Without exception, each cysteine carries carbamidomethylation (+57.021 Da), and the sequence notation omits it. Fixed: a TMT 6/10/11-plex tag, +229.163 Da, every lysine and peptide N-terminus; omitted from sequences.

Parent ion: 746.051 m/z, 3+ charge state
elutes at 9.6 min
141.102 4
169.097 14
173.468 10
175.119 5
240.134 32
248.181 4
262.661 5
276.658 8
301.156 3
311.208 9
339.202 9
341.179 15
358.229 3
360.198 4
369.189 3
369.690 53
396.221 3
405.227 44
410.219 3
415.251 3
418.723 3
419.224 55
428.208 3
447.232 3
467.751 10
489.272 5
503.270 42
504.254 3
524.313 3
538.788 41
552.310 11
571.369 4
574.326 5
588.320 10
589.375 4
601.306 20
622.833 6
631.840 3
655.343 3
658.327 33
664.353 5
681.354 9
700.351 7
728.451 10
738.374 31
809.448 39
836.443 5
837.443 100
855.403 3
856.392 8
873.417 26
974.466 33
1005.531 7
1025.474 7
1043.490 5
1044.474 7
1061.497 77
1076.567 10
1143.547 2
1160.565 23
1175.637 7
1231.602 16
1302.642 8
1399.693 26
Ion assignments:
  141.102 internal-PA-CO
  169.097 internal-PA
  175.119 y1
  240.134 internal-PAA
  276.658 b3^2
  301.156 y7^2
  339.202 internal-VPAA
  341.179 b4^2
  358.229 b1
  360.198 y4
  369.690 b5^2
  410.219 b6-H2O^2
  415.251 b2
  419.224 b6^2
  428.208 y10-H2O^2
  447.232 y5
  467.751 b7^2
  503.270 b8^2
  504.254 y6
  524.313 a3
  538.788 b9^2
  552.310 b3
  588.320 b10^2
  601.306 y7
  622.833 b11-H2O^2
  631.840 b11^2
  658.327 y8
  681.354 b4
  700.351 y16^2
  738.374 b5
  809.448 a6
  837.443 b6
  855.403 y10-H2O
  856.392 y10-NH3
  873.417 y10
  974.466 y11
  1005.531 b8
  1043.490 y12-H2O
  1044.474 y12-NH3
  1061.497 y12
  1076.567 b9
  1143.547 y13-NH3
  1160.565 y13
  1175.637 b10
  1231.602 y14
  1302.642 y15
  1399.693 y16
Putative peptide: QGHEGVPAAVSTQSGPGSGAGR
Probability: 90%
Other contenders: none close
PTMs: only the fixed ones | Intensity explained: 87% | Bonds covered: 18 of 21 | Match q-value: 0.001 | Organism: Chaetomium thermophilum | Precursor neutral mass: 2235.131 Da

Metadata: The biological source of the sample is Thermochaetoides thermophila. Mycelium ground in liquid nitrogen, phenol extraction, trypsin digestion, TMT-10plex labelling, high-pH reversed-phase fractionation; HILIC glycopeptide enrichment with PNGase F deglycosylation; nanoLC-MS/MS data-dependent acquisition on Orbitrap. Sample conditions: strain: CGMCC 3.17990; material: mycelium; medium: CCM medium; time: 3 days growth; temperature: 30, 50 and 55 °C mixed in one TMT set; fraction: 15. Digestion protease: trypsin. How were the spectra acquired? On Q Exactive Plus, using HCD.